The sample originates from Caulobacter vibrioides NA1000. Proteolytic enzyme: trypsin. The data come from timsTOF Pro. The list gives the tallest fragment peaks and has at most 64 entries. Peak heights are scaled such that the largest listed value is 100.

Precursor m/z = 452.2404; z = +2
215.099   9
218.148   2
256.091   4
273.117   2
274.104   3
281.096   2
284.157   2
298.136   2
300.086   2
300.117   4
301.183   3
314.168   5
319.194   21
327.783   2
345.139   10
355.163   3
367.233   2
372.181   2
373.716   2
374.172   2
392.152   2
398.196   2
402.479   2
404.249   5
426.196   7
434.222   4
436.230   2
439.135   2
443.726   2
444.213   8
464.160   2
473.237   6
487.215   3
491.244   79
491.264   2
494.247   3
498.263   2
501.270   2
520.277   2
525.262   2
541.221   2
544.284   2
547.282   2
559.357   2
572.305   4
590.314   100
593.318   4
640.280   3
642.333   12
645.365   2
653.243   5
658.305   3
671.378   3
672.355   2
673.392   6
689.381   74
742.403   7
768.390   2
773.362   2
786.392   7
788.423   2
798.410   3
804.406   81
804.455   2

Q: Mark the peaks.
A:
y_2 +AK	218.148
y_3 +T	319.194
y_4 +D	434.222
y_5 +G	491.244
y_6 +V	590.314
y_7 +V	689.381
y_8 +D	804.406
b_2 +VD	215.099
b_3 +V	314.168
y_3-H2O	301.183
y_5-H2O	473.237
y_6-H2O	572.305
y_7-H2O	671.378
y_7-NH3	672.355
y_8-H2O	786.392
prec-NH3^2+	443.726
int(GDT-H2O)	256.091
int(GDT)	274.104
int(GDTA)	345.139

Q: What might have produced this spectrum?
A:
#1 VDVVGDTAK, probability 99%

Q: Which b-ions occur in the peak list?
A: b2 and b3.

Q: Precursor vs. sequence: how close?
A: The m/z should be 452.2427 in theory, so the error is -5.2 ppm.

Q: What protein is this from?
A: Tim44-like domain protein (CCNA_03857, A0A0H3CE89), residues 139 to 147.

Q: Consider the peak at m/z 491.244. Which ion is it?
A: m/z: 491.244 | Ion: y_5 | Description: the last 5 residues (GDTAK), charge 1+